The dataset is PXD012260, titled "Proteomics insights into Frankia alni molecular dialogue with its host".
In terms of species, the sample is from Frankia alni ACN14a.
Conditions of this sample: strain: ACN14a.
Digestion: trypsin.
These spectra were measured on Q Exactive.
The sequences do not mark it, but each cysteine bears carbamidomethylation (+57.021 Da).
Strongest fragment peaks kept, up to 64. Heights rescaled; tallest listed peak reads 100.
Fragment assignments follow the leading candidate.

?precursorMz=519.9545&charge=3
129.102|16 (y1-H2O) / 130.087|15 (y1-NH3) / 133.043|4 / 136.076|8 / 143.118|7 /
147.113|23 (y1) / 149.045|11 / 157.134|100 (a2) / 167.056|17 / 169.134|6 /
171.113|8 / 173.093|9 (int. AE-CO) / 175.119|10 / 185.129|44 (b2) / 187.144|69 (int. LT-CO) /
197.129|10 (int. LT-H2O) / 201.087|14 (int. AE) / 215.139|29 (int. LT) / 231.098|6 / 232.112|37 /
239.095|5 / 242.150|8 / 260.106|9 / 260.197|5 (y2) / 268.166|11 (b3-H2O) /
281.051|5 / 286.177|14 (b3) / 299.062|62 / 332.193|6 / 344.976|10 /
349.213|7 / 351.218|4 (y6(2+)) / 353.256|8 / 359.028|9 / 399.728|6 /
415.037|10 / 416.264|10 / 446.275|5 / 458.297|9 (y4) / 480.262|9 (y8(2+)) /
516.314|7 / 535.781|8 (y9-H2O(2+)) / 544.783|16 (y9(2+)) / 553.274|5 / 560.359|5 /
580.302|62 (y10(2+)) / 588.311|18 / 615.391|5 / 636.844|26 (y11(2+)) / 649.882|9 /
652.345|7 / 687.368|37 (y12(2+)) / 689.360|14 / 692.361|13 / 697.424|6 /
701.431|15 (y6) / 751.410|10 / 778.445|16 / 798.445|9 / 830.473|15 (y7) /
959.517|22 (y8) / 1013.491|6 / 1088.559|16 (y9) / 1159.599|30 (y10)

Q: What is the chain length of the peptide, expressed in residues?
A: It has 14 residues.

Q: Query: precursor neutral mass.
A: Using (m/z − 1.00728) × 3, the mass is 1556.842 Da.

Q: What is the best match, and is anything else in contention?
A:
1) ALTLAEEESRPTLK - high